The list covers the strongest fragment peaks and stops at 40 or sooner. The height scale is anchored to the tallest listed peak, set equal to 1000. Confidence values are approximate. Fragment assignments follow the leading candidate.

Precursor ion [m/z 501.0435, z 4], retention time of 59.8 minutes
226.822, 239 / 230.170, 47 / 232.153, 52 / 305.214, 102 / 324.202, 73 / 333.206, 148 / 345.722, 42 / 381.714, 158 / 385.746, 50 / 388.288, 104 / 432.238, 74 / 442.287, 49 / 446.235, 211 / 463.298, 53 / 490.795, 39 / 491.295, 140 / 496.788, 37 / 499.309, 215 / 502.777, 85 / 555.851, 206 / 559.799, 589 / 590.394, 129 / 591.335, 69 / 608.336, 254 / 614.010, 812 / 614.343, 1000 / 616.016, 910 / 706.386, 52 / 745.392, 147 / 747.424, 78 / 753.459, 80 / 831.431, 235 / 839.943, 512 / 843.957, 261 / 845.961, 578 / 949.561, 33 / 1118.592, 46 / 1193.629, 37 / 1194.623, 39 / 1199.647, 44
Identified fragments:
y3^2 +YK(tmtpro)R	385.746
y4^2 +I	442.287
y5^2 +N	499.309
y5^3	333.206
y6^2 +I	555.851
b1 +(tmtpro)-W	491.295
b2^2 +R	324.202
b3^2 +D	381.714
b4^2 +E	446.235
b5^2 +I	502.777
b6 +N	1118.592
b6^2	559.799
y2-17	590.394
y3-17	753.459
y5-17^2	490.795
y9-17^2	747.424
b3-17	745.392
a1	463.298
precursor-17^4	496.788
cleaved tag	305.214
What it could be:
* (tmtpro)-WRDEINIYK(tmtpro)R | firm
Chemical formula: C79[13C]14H147N21[15N]4O23
Cleavages seen: 7 of 9
Protein match: Serine protein kinase (prkA, Q6MR70)
Protein's organism: Bdellovibrio bacteriovorus

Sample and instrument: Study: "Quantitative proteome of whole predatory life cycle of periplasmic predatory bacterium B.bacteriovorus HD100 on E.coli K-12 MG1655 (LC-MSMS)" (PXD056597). The specimen is from Bdellovibrio bacteriovorus HD100. Sample conditions: strain: HD100 and K-12 MG1655; material: cell pellet; genotype: wild type; medium: Ca/HEPES buffer. Protease used: trypsin. What were the spectra measured on? Orbitrap Fusion Lumos.